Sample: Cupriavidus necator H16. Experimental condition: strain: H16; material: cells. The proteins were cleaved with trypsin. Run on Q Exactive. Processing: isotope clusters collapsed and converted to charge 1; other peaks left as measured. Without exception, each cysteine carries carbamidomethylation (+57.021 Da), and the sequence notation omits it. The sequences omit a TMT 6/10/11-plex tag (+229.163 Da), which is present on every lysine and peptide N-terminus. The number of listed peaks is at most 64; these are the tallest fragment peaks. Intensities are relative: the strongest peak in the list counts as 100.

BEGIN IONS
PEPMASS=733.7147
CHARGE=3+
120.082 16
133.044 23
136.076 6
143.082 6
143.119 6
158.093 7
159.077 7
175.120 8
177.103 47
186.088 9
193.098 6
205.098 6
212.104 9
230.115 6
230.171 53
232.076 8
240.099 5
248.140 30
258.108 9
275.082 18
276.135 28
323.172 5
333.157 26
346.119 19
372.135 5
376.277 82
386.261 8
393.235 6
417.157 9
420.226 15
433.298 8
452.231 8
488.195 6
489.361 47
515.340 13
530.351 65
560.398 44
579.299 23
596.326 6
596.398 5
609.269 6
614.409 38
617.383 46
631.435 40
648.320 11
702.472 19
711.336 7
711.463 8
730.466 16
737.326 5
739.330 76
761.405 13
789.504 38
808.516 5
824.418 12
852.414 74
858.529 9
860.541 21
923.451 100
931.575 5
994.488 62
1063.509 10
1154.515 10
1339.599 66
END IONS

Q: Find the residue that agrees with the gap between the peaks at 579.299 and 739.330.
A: gap=160.031; residue=cysteine (C) with carbamidomethylation; residue mass=160.031

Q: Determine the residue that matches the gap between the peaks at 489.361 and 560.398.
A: They sit 71.037 apart, and that matches alanine (A) (residue mass 71.037).

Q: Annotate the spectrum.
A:
| m/z | ion |
|---|---|
| 376.28 | y1 |
| 489.36 | y2 |
| 560.40 | y3 |
| 631.44 | y4 |
| 702.47 | y5 |
| 789.50 | y6 |
| 860.54 | y7 |
| 931.58 | y8 |
| 393.24 | b1 |
| 579.30 | b3 |
| 739.33 | b4 |
| 852.41 | b5 |
| 923.45 | b6 |
| 994.49 | b7 |
| 1154.52 | b8 |
| 1339.60 | b10 |
| 614.41 | y4-NH3 |
| 711.34 | a4 |
| 824.42 | a5 |
| 143.08 | internal AA |
| 158.09 | internal NA-CO |
| 159.08 | internal AS |
| 186.09 | internal NA |
| 212.10 | internal AAS-H2O |
| 230.12 | internal AAS |
| 232.08 | internal AC |
| 275.08 | internal CN |
| 346.12 | internal ACN |
| 417.16 | internal AACN |
| 133.04 | immonium C(cam) |
| 136.08 | immonium Y |
| 230.17 | tag ion |

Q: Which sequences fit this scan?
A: YADCIAACNAASAAALK
Confidence: 99%
Not ruled out: n/a